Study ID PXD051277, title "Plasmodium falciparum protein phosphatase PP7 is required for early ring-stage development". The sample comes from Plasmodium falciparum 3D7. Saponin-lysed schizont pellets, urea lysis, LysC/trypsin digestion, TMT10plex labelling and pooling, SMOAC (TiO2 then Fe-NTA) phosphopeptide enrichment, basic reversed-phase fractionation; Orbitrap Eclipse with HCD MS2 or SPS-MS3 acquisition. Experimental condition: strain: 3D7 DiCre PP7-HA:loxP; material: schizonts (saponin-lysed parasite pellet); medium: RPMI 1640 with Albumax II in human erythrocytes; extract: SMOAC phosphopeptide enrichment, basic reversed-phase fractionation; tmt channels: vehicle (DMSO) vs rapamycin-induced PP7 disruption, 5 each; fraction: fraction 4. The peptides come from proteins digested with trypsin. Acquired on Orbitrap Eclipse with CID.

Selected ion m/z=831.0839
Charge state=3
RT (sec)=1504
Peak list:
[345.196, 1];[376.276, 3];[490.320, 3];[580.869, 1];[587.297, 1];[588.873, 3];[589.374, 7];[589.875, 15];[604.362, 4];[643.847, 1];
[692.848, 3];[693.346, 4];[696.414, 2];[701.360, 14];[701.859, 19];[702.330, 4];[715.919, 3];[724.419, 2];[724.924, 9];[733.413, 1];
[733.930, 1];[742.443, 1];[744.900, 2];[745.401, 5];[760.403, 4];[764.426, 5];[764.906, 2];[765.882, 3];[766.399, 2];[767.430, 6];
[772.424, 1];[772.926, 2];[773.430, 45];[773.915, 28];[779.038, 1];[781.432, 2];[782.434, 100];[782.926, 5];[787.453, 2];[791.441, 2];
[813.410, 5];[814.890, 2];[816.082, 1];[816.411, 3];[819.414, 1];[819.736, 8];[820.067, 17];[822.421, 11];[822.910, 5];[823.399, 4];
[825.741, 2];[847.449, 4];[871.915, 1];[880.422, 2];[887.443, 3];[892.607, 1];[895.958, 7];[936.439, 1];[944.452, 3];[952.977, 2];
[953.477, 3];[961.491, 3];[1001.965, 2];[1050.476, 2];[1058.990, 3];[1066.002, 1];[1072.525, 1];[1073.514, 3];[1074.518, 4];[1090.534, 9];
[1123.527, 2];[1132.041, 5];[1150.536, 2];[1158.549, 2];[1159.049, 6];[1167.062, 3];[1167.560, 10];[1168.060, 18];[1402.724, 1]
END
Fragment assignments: 376.276: y(1) +K(+229.16); 490.320: y(2) +N; 604.362: y(3) +N; 847.449: y(5) +NE; 961.491: y(6) +N; 1090.534: y(7) +E; 895.958: y(11) 2+; 952.977: y(12) 2+ +N; 1074.518: y(14) 2+ +NE; 587.297: b(3) +(+229.16)-NNE; 643.847: b(7) 2+; 701.360: b(8) 2+ +D; 765.882: b(9) 2+ +E; 822.910: b(10) 2+ +N; 944.452: b(12) 2+ +NE; 1072.525: y(7)-H2O; 1073.514: y(7)-NH3; 887.443: y(11)-NH3 2+; 1066.002: y(14)-NH3 2+; 692.848: b(8)-NH3 2+; 693.346: b(8)-NH3 2+ iso1; 701.859: b(8) 2+ iso1; 953.477: y(12) 2+ iso1
Best match: (+229.16)-NNENNK(+229.16)NDENNENNK(+229.16) 99%
Modified residues: a TMT 6/10/11-plex tag on the N-terminus, a TMT 6/10/11-plex tag on K6 and a TMT 6/10/11-plex tag on K15
Molecular formula: C91[13C]12H166N29[15N]3O39
Precursor mass error: -0.2 ppm
Explained intensity: 22%
Bonds covered: 10 of 14
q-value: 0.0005
Measured neutral mass: 2490.230 Da
Residues the ladder does not order: N2-E3, N5-N7, N11-E12